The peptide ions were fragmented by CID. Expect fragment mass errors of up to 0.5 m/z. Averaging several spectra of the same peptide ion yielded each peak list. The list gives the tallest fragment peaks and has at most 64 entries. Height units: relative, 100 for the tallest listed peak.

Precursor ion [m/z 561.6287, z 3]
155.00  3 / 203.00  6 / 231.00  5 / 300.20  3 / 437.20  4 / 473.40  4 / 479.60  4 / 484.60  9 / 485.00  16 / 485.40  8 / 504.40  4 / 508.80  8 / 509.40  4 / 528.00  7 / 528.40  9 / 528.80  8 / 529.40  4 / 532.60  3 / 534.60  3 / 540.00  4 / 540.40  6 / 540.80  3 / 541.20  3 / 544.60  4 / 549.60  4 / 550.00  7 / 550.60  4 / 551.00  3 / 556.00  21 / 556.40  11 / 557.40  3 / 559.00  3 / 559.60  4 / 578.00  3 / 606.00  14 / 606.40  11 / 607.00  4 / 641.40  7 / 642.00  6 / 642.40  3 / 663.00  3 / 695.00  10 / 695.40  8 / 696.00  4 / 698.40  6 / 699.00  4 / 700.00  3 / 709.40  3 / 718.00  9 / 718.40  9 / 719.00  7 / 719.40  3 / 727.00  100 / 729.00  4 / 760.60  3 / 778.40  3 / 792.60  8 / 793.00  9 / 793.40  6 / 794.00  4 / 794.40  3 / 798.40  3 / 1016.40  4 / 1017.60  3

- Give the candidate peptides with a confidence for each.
  VMGNAGHPSSLKPIM[+15.9949]K, probability 99%

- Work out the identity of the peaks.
  b2 at 231.00 | b5 at 473.40 | y14 3+ at 485.00 | y4 at 504.40 | y9 2+ at 508.80 | y15 3+ at 528.80 | precursor-H2O 3+ at 556.00 | y11 2+ at 606.00 | y12 2+ at 641.40 | b14 2+ at 695.40 | y13 2+ at 698.40 | y14-H2O 2+ at 718.00 | y14 2+ at 727.00 | y15 2+ at 792.60

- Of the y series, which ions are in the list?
  y4, y9, y11, y12, y13, y14 and y15.

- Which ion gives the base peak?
  m/z 727.00: y14 2+, the last 14 residues (GNAGHPSSLKPIMK), charge 2+.

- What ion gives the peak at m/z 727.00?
  For m/z 727.00, the assignment is y14 2+: the last 14 residues (GNAGHPSSLKPIMK), charge 2+.